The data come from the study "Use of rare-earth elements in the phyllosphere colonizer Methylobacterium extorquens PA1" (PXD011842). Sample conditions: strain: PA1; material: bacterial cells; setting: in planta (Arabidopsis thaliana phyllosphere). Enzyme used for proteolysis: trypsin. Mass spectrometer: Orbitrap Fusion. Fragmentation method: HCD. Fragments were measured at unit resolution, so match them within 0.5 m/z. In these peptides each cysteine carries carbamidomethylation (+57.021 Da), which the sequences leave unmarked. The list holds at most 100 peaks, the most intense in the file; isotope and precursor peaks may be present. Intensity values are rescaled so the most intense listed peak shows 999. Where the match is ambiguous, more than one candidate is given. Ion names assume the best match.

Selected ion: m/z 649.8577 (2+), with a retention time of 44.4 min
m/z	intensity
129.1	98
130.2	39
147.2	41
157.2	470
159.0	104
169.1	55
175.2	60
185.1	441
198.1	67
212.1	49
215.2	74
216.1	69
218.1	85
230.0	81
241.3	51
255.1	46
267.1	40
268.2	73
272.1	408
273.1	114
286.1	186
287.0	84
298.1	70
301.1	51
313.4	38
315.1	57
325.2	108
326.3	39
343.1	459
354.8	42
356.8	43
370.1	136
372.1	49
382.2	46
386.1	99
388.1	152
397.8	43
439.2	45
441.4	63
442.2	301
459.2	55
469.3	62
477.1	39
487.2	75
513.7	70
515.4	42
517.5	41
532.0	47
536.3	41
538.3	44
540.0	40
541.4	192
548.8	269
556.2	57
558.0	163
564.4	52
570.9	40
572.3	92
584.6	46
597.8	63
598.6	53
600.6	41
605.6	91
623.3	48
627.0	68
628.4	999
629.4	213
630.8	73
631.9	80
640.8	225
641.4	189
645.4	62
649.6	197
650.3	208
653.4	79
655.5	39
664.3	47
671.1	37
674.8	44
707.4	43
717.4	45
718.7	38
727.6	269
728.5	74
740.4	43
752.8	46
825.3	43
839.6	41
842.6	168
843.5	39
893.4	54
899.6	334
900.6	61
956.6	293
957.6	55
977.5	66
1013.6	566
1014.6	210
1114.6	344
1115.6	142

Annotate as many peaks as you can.
- 175.2: y1 +R
- 272.1: y2 +P
- 442.2: y4 +VA
- 541.4: y5 +V
- 628.4: y6 +S
- 727.6: y7 +V
- 842.6: y8 +D
- 899.6: y9 +G
- 1013.6: y11 +GG
- 1114.6: y12 +T
- 558.0: y12++
- 185.1: b2 +AL
- 286.1: b3 +T
- 572.3: b7
- 255.1: y2-NH3
- 548.8: y12-H2O++
- 268.2: b3-H2O
- 382.2: b5-H2O
- 439.2: b6-H2O
- 653.4: b8-H2O
- 740.4: b9-H2O
- 157.2: a2
- 325.2: b4-H2O or y3-H2O
- 343.1: y3 or b4
- 956.6: y10 or b11
- 640.8: prec-H2O++
- 629.4: y6 13C
- 728.5: y7 13C
- 843.5: y8 13C
- 900.6: y9 13C
- 1014.6: y11 13C
- 1115.6: y12 13C

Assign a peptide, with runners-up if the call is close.
ALTGGGDVSVVAPR
Confidence: confident, 99%
Alternatives: none

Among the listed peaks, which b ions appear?
b2, b3 and b7.